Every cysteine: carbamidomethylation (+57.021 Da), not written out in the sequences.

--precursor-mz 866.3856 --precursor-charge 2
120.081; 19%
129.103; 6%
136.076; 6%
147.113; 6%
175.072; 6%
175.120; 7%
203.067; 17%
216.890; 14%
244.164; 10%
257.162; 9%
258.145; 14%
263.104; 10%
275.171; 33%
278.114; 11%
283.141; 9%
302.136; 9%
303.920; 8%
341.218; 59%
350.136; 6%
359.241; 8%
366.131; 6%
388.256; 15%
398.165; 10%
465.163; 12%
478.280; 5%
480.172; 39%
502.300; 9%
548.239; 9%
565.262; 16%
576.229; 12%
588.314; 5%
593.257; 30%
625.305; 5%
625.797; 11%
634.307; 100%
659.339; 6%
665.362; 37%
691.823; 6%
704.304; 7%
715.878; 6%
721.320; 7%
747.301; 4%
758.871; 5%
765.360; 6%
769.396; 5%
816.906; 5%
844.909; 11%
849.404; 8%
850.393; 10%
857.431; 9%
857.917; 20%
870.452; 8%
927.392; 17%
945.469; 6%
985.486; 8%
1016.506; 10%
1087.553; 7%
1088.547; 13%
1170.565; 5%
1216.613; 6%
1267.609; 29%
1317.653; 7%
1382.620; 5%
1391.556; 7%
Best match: SDFDPGQDTYQHPPK
Posterior probability: 99%
Other contenders: -
Modifications: none; Formula: C76H106N20O27; Calculated monoisotopic mass: 1730.7536 Da; Error: +1.7 ppm; Bonds covered: 11 of 14; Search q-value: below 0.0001; Source protein: Aconitate hydratase, mitochondrial (Aco2, Q99KI0); Residues: 535-549; Protein's organism: Mus musculus; Observed mass: 1730.757 Da
What each peak is:
y1	147.113
y2	244.164
y3	341.218
y4	478.280
y6	769.396
y7	870.452
y8	985.486
y10	1170.565
y11	1267.609
y11^2+	634.307
y12	1382.620
y12^2+	691.823
y13^2+	765.360
b2	203.067
b3	350.136
b4	465.163
b7	747.301
b12	1391.556
y1-H2O	129.103
y11-H2O^2+	625.305
y11-NH3^2+	625.797
a2	175.072
int. DF	263.104
int. PGQ	283.141
int. DPGQ	398.165
imm(F)	120.081
imm(Y)	136.076

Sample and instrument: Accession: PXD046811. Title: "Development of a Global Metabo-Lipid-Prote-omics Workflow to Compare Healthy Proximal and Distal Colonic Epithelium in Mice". Organism of origin: Mus musculus. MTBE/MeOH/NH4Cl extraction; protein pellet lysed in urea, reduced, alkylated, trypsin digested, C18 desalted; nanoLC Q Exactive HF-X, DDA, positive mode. Recorded for this sample: genotype: wild type; health: healthy. The protease here was trypsin. MS instrument: Q Exactive HF-X | fragmentation: HCD.